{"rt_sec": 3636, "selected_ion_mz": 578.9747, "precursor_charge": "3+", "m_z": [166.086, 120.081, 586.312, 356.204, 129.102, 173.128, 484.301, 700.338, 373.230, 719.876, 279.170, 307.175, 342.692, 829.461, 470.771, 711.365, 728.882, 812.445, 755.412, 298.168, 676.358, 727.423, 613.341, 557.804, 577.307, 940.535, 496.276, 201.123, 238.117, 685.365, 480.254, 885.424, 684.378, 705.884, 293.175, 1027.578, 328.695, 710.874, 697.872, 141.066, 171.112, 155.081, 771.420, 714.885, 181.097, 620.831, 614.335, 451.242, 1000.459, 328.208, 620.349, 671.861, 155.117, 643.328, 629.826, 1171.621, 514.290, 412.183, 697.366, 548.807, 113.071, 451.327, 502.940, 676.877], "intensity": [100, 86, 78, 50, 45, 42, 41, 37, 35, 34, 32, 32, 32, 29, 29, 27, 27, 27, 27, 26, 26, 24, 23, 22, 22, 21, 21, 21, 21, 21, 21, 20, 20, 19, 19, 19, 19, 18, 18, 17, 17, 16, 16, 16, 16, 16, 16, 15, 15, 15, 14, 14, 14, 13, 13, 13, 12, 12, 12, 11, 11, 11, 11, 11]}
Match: RGAAKEAAGKSSGPTSLF
Certainty: secure, 99%
Lower-ranked matches: none
Formula: C74H123N23O25; Precursor error: -2.2 ppm; Bond coverage: 13 of 17; Protein match: Heterogeneous nuclear ribonucleoprotein U (HNRNPU, Q00839); Residues: 177-194; Species: Homo sapiens; Precursor neutral mass: 1733.902 Da; Residues the ladder does not order: R1-A4, P14-T15
Matched peaks:
m/z 166.086: y1+
m/z 120.081: imm. F
m/z 586.312: b13++
m/z 356.204: b4+
m/z 173.128: internal SL-CO
m/z 484.301: b5+
m/z 719.876: b16-H2O++
m/z 279.170: y2+
m/z 307.175: b6++
m/z 342.692: b7++
m/z 470.771: b10++
m/z 728.882: b16++
m/z 812.445: b9+
m/z 755.412: b8+
m/z 298.168: b6-H2O++
m/z 676.358: b15-H2O++
m/z 727.423: a8+
m/z 613.341: b6+
m/z 557.804: b12++
m/z 577.307: b13-H2O++
m/z 940.535: b10+
m/z 201.123: internal SL
m/z 685.365: b15++
m/z 684.378: b7+
m/z 1027.578: b11+
m/z 155.081: internal GP
m/z 328.208: a4+
m/z 1171.621: b13+
m/z 514.290: b11++
m/z 548.807: b12-H2O++

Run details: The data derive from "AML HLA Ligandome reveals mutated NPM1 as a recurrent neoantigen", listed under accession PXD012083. The sample was taken from Homo sapiens. Sample details: material: peripheral blood mononuclear cells; clinical group: acute myeloid leukemia; extract: HLA-bound peptides (immunoprecipitation). Data were acquired on peptides that had not been treated with a protease. Ion dissociation was performed by HCD.